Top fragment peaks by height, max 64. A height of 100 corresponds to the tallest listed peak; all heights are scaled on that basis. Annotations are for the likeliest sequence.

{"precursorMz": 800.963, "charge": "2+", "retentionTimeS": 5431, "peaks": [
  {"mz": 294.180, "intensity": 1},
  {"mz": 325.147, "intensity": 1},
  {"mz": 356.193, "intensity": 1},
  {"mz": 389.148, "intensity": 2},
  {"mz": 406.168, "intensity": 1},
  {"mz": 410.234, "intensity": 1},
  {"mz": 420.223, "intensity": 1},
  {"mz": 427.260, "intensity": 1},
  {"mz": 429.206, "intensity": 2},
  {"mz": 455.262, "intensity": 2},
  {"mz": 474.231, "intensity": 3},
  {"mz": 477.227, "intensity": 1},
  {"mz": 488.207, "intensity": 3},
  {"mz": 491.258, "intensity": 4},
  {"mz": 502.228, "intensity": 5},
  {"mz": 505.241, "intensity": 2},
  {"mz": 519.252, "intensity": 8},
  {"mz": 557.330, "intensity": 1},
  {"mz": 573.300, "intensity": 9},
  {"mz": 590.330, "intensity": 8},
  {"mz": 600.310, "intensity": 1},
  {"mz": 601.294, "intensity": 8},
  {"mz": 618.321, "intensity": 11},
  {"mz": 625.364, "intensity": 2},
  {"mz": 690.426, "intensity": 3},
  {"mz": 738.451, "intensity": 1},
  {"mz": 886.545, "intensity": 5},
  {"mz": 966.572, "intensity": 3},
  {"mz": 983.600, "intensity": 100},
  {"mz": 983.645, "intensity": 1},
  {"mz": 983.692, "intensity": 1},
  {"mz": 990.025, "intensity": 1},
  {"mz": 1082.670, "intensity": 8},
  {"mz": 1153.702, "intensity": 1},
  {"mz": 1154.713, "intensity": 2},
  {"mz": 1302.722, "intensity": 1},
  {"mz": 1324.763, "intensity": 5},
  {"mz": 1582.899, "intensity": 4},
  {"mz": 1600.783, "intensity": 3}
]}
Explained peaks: 294.180: internal VPP; 356.193: internal LGNA; 491.258: a5; 502.228: b5-NH3; 519.252: b5; 590.330: a6; 600.310: b6-H2O; 601.294: b6-NH3; 618.321: b6; 625.364: internal PPVFAI; 690.426: y6; 886.545: y8; 966.572: y9-NH3; 983.600: y9; 1082.670: y10; 1153.702: y11; 1154.713: y11 isotope; 1324.763: y13
Possible sequences:
  YLGNAVPPVFAIIAR, probability 90%
Molecular formula: C77H121N19O18; Explained intensity: 80%; Bonds covered: 6 of 14; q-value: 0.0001

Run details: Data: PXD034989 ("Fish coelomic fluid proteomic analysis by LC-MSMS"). Enzymatic digestion was performed using trypsin. The data come from timsTOF Pro.